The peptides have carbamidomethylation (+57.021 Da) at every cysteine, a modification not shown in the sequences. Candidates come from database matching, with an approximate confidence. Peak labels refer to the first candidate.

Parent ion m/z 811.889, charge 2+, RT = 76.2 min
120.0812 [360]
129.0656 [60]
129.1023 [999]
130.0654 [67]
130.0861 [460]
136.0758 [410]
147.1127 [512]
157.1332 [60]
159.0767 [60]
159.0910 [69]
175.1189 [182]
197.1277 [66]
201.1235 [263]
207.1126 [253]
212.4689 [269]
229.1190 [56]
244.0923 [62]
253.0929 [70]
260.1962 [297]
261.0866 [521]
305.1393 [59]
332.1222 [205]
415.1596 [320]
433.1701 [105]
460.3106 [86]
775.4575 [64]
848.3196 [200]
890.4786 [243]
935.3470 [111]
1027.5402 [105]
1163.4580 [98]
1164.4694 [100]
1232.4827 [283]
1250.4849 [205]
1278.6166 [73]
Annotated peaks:
ion	m/z
y1	147.1127
y2	260.1962
y4	460.3106
y7	775.4575
y8	890.4786
y9	1027.5402
b2	261.0866
b3	332.1222
b4	433.1701
b7	848.3196
b8	935.3470
b10	1163.4580
b11	1250.4849
y1-H2O	129.1023
y1-NH3	130.0861
b4-H2O	415.1596
b11-H2O	1232.4827
SL internal	201.1235
LD internal	229.1190
HD internal	253.0929
Imm-Y	136.0758
b10 M+1	1164.4694
Sequences that fit:
1. YN(-nh3)ATYHDSLDSLLK | medium

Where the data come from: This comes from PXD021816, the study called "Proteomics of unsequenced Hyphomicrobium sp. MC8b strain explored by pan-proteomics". The origin of the sample is Hyphomicrobium sp. MC8b. Differential label-free shotgun proteomics of the unsequenced dichloromethane-degrading bacterium Hyphomicrobium sp. MC8b grown with dichloromethane or methanol as sole carbon source (five biological replicates each in the study), searched against a pan-proteome database of 13 Hyphomicrobium genomes. The aim was to identify proteins needed for dichloromethane degradation, notably the DcmA dehalogenase. Digestion protease: trypsin. Acquired on Q Exactive HF.